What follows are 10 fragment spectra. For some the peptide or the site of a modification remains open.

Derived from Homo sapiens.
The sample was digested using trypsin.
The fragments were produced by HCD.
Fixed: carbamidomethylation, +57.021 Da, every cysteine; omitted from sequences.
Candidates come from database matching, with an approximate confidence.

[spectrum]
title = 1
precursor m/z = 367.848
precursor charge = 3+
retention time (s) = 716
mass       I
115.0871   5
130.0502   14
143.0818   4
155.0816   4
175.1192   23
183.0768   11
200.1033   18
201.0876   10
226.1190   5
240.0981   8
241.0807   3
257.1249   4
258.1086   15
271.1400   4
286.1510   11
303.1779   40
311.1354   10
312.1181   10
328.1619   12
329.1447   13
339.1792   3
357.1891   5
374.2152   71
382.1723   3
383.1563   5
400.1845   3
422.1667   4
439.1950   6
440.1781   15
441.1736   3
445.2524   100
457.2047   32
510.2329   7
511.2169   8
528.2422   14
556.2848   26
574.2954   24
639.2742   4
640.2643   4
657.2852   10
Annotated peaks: 175.12 y1+ +R | 303.18 y2+ +Q | 374.22 y3+ +A | 445.25 y4+ +A | 574.30 y5+ +E | 200.10 b2+ +AQ | 328.16 b3+ +Q | 457.20 b4+ +E | 528.24 b5+ +A | 657.29 b6+ +E | 286.15 y2-NH3+ | 357.19 y3-NH3+ | 556.28 y5-H2O+ | 183.08 b2-NH3+ | 311.14 b3-NH3+ | 439.20 b4-H2O+ | 440.18 b4-NH3+ | 510.23 b5-H2O+ | 511.22 b5-NH3+ | 639.27 b6-H2O+ | 640.26 b6-NH3+ | 115.09 internal AA-CO | 143.08 internal AA | 201.09 internal EA | 240.10 internal QE-H2O | 257.12 internal QQ | 258.11 internal QE | 271.14 internal AAQ | 329.14 internal QEA | 400.18 internal EAAQ
Proposed peptide: AQQEAEAAQR
Conf.: confident
Other possibilities: -
Calculated mass: 1100.5210 Da | From protein: Tubulin-folding cofactor B (TBCB, Q99426) | Protein positions: 139-148 | Organism: Homo sapiens

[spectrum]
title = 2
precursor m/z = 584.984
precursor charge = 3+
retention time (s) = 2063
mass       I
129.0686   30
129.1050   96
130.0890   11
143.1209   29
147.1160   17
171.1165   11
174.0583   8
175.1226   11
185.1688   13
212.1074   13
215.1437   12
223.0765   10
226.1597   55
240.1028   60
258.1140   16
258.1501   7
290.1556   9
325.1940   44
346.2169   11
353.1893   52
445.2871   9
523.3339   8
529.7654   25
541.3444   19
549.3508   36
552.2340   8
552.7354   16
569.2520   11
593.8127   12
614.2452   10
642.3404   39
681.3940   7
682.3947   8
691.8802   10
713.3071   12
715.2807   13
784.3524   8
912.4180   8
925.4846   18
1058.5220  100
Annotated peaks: 1058.52 y9+ | 529.77 y9++ | 593.81 y10++ +K | 642.34 y11++ +P | 691.88 y12++ +V
Proposed peptide: EQIVPKPEEEVAQ(+0.98)KK
Conf.: probable
Other possibilities: -
Calculated mass: 1751.9305 Da | From protein: Large ribosomal subunit protein uL22 (RPL17, P18621) | Protein positions: 154-168 | Organism: Homo sapiens

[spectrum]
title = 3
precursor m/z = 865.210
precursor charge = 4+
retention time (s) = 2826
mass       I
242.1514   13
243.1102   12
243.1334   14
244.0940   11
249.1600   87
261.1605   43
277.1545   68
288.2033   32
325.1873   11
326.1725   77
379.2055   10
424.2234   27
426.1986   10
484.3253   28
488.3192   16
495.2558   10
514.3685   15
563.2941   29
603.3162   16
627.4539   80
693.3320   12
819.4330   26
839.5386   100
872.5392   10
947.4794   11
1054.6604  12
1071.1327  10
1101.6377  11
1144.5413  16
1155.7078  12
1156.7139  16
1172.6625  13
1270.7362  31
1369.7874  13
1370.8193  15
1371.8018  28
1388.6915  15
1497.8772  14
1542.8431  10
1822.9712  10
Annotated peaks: 288.20 y2+ +LR | 514.37 y4+ +LI | 627.45 y5+ +I | 839.54 y7+ +PD | 1054.66 y9+ +SK | 1155.71 y10+ +T | 1270.74 y11+ +D | 1497.88 y13+ +QV | 277.15 b2+ +YL | 424.22 b3+ +F | 495.26 b4+ +A | 1388.69 b14-H2O+ | 249.16 a2+ | 242.15 internal GLA | 243.11 internal NQ | 261.16 internal LF | 326.17 internal PEV | 1156.71 y10+ 13C
Proposed peptide: YLFAVTGNGLANQGNNPEVQVDTSKPDILILR picked at isotope +1
Conf.: likely
Other possibilities: YLFAVTGN(+0.98)GLANQGNNPEVQVDTSKPDILILR [unlikely]

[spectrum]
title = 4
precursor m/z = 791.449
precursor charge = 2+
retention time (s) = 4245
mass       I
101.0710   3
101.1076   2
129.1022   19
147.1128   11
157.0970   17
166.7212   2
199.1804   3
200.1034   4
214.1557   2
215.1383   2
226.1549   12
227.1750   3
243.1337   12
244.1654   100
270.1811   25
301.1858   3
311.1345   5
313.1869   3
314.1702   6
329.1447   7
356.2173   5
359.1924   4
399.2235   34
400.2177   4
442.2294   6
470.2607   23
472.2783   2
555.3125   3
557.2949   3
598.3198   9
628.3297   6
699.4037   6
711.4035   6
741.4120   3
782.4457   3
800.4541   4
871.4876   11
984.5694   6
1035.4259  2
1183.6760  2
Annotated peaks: 147.11 y1+ +K | 244.17 y2+ +P | 359.19 y3+ +D | 472.28 y4+ +I | 699.40 y7+ +GGI | 800.45 y8+ +T | 871.49 y9+ +A | 984.57 y10+ +I | 1183.68 y12+ +AQ | 157.10 b1+ +(+43.01)-L | 270.18 b2+ +L | 399.22 b3+ +E | 470.26 b4+ +A | 598.32 b5+ +Q | 711.40 b6+ +I | 782.45 b7+ +A | 226.15 y2-H2O+ | 129.10 a1+ | 199.18 internal II-CO | 200.10 internal AQ | 215.14 internal LE-CO | 227.18 internal II | 243.13 internal LE | 311.13 internal EAQ-H2O | 313.19 internal AQI | 314.17 internal LEA | 329.14 internal EAQ | 442.23 internal LEAQ | 101.07 imm(Q) | 101.11 imm(K)
Proposed peptide: (+43.01)-LLEAQIATGGIIDPK
Conf.: confident
Other possibilities: -
Calculated mass: 1580.8774 Da | From protein: Desmoplakin (DSP, P15924) | Protein positions: 2367-2381 | Organism: Homo sapiens

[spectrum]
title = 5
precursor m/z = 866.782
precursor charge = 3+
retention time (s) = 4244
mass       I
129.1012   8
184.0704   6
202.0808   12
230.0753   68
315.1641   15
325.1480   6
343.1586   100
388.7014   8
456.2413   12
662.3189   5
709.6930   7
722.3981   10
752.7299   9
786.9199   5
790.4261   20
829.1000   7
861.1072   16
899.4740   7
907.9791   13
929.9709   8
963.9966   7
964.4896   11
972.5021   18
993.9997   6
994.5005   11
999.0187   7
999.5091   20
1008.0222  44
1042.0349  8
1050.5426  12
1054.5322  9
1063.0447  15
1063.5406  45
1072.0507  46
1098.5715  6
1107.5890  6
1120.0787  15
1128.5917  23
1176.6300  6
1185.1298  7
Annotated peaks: 388.70 y6++ | 722.40 y12++ | 786.92 y13++ +E | 907.98 y15++ +LE | 972.50 y16++ +E | 1008.02 y17++ +A | 1072.05 y18++ +Q | 1128.59 y19++ +L | 752.73 y19+++ | 1185.13 y20++ +L | 790.43 y20+++ | 230.08 b2+ +N(+0.98)N | 343.16 b3+ +L | 456.24 b4+ +L | 899.47 y15-NH3++ | 964.00 y16-NH3++ | 999.02 y17-H2O++ | 999.51 y17-NH3++ | 1063.04 y18-H2O++ | 1063.54 y18-NH3++ | 1120.08 y19-NH3++ | 1176.63 y20-NH3++ | 325.15 b3-H2O+ | 202.08 a2+ | 315.16 a3+ | 861.11 precursor-NH3+++ | 964.49 y16-NH3++ 13C
Proposed peptide: N(+0.98)NLLQAELEELRAVVEQTERSR
Conf.: possible
Other possibilities: NN(+0.98)LLQAELEELRAVVEQTERSR [possible]
The doubt is over which residue is modified.

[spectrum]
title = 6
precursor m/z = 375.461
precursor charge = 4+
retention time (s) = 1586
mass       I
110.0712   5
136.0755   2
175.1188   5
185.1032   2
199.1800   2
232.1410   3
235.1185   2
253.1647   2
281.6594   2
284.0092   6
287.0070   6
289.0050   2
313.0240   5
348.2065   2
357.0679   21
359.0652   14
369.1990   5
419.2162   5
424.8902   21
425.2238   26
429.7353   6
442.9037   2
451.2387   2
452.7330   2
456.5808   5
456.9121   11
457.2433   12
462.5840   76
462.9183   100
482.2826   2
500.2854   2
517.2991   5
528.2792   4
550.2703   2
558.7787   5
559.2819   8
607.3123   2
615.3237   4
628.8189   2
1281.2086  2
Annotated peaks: 175.12 y1+ +R | 232.14 y2+ +G | 369.20 y3+ +H | 185.10 y3++ | 482.28 y4+ +L | 348.21 y6++ +GR | 429.74 y7++ +Y | 558.78 y9++ +EE | 424.89 y10+++ +R | 462.58 y11+++ +I | 550.27 y9-NH3++ | 199.18 a2+ | 528.28 internal IREE | 110.07 imm(H) | 136.08 imm(Y) | 425.22 y10+++ 13C | 462.92 y11+++ 13C
Proposed peptide: IIREEYGRLHGR
Conf.: confident
Other possibilities: -
Calculated mass: 1497.8164 Da | From protein: Translation initiation factor eIF2B subunit beta (EIF2B2, P49770) | Protein positions: 88-99 | Organism: Homo sapiens

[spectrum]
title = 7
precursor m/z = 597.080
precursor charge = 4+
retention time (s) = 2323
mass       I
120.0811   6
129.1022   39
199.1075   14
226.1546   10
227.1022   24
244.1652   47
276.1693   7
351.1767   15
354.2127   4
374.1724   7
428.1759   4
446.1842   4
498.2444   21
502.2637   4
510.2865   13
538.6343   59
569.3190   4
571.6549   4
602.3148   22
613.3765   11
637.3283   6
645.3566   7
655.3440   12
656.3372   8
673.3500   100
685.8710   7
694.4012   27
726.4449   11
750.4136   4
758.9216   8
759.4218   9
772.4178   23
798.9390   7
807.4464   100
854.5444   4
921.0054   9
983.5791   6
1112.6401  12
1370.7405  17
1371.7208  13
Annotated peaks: 244.17 y2+ +PK | 726.44 y6+ | 854.54 y7+ +K | 983.58 y8+ +E | 1112.64 y9+ +E | 694.40 y11++ +FK | 758.92 y12++ +E | 807.45 y13++ +P | 538.63 y13+++ | 571.65 y14+++ +V | 921.01 y16++ +GA | 602.31 b6+ | 673.35 b7+ +A | 772.42 b8+ +V | 129.10 y1-H2O+ | 226.15 y2-H2O+ | 354.21 y3-H2O+ | 750.41 y12-NH3++ | 798.94 y13-NH3++ | 655.34 b7-H2O+ | 645.36 a7+ | 199.11 internal PE-CO | 227.10 internal PE | 276.17 internal FK | 374.17 internal PEF | 502.26 internal PEFK | 120.08 imm(F) | 759.42 y12++ 13C
Proposed peptide: KVESTGAVPEFKEEKLQLQPK
Conf.: confident
Other possibilities: -
Calculated mass: 2384.2951 Da | From protein: Hydroxysteroid dehydrogenase-like protein 2 (HSDL2, Q6YN16) | Protein positions: 284-304 | Organism: Homo sapiens

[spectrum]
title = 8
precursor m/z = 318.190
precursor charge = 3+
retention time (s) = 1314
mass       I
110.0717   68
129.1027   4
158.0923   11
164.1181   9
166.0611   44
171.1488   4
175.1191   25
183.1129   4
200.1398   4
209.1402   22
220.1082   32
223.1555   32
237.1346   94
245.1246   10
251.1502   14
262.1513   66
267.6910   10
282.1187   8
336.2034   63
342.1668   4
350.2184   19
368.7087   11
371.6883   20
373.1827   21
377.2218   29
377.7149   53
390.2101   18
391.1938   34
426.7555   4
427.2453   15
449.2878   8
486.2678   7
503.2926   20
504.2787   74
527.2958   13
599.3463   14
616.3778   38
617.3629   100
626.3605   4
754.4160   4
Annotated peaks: 175.12 y1+ +R | 262.15 y2+ +S | 391.19 y3+ +Q(+0.98) | 504.28 y4+ +I | 617.36 y5+ +I | 754.42 y6+ +H | 377.71 y6++ | 427.25 y7++ +V | 336.20 b3+ +VVH | 449.29 b4+ +I | 158.09 y1-NH3+ | 245.12 y2-NH3+ | 373.18 y3-H2O+ | 486.27 y4-H2O+ | 599.35 y5-H2O+ | 368.71 y6-H2O++ | 171.15 a2+ | 209.14 internal VH-CO | 223.16 internal HI-CO | 237.13 internal VH | 251.15 internal HI | 350.22 internal VHI | 110.07 imm(H)
Proposed peptide: VVHIIQ(+0.98)SR
Conf.: confident
Other possibilities: -
Calculated mass: 951.5502 Da

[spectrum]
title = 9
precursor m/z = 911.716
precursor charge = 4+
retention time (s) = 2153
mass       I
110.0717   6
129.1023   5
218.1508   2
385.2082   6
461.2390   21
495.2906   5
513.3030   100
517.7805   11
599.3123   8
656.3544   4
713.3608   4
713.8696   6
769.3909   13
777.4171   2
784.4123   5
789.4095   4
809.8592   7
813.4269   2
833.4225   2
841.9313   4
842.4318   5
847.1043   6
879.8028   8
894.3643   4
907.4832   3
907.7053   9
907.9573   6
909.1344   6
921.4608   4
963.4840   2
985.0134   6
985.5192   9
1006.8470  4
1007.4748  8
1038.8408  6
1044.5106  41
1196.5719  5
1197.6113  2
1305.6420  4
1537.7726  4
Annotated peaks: 218.15 y2+ +AK | 513.30 y5+ +PPT | 1007.47 y9+ | 1305.64 y24++ | 784.41 b7+ | 921.46 b8+ +H | 461.24 b8++ | 517.78 b9++ +I | 1197.61 b10+ +Y | 599.31 b10++ | 713.36 b12++ +LD | 777.42 b13++ +K | 841.93 b14++ +E | 985.01 b17++ +TGK | 789.41 b21+++ | 879.80 b24+++ +ATV | 1044.51 b28+++ | 129.10 y1-H2O+ | 495.29 y5-H2O+ | 833.42 b14-NH3++ | 110.07 imm(H) | 842.43 b14++ 13C | 985.52 b17++ 13C
Proposed peptide: RTGQPMIHIYLDKETGKPKGDATVSYEDPPTAK
Conf.: probable
Other possibilities: -
Calculated mass: 3642.8352 Da | From protein: RNA-binding protein EWS (EWSR1, Q01844) | Protein positions: 392-424 | Organism: Homo sapiens

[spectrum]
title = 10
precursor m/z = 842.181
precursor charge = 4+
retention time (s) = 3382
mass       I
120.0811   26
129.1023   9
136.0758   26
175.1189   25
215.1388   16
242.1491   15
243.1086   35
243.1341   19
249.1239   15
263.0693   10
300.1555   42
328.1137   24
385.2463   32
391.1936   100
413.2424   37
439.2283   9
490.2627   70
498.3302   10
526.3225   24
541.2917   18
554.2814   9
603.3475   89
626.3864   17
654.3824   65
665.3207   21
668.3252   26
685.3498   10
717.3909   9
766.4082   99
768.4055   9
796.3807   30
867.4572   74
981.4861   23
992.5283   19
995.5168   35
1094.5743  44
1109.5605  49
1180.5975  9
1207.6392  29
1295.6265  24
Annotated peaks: 175.12 y1+ +R | 391.19 y3+ +SE | 490.26 y4+ +V | 603.35 y5+ +L | 766.41 y6+ +Y | 867.46 y7+ +T | 995.52 y8+ +Q | 1109.56 y9+ +N | 1180.60 y10+ +A | 1295.63 y11+ +D | 243.13 b2+ +LE | 300.16 b3+ +G | 413.24 b4+ +L | 526.32 b5+ +I | 654.38 b6+ +Q | 981.49 b9+ +PDD | 1094.57 b10+ +L | 215.14 a2+ | 385.25 a4+ | 498.33 a5+ | 626.39 a6+ | 242.15 internal IQ | 243.11 internal NQ | 249.12 internal TF | 263.07 internal M(+15.99)D | 328.11 internal PDD | 554.28 internal PDDLI | 668.33 internal PDDLIN | 120.08 imm(F) | 136.08 imm(Y)
Proposed peptide: LEGLIQPDDLINQLTFIM(+15.99)DANQTYLVSER
Conf.: confident
Other possibilities: -
Calculated mass: 3364.6861 Da | From protein: FAS-associated factor 2 (FAF2, Q96CS3) | Protein positions: 249-277 | Organism: Homo sapiens